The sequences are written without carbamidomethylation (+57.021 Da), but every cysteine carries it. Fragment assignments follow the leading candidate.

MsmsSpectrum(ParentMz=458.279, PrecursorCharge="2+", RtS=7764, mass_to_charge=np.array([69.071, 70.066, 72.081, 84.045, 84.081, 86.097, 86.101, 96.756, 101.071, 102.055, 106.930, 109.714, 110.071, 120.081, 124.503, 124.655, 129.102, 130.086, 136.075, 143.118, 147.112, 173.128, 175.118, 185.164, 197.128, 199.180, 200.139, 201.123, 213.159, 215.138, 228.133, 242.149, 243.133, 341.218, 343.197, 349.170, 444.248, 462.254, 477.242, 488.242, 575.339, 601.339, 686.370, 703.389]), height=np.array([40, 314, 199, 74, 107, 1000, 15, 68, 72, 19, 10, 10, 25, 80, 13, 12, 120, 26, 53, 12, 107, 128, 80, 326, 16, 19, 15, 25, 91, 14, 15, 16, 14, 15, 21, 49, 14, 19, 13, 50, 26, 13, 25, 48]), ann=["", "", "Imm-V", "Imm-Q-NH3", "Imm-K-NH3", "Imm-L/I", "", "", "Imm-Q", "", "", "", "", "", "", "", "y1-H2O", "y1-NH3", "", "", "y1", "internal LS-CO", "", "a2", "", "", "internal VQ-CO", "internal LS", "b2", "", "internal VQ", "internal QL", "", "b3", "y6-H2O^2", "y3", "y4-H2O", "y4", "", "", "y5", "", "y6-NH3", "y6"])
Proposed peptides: {"IVQLLSDK": "99%"}
PTMs: none
Monoisotopic mass: 914.5437 Da
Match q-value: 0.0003
Protein match: AP-2 complex subunit alpha (TRIADDRAFT_19420, B3RL03)
Location: 191-198
Observed mass: 914.543 Da

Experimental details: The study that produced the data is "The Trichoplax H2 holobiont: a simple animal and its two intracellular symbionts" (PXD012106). The sample was obtained from Trichoplax sp. H2. Sample conditions: material: whole animals. The digesting enzyme was trypsin. The instrument was Q Exactive, and the fragmentation method was HCD.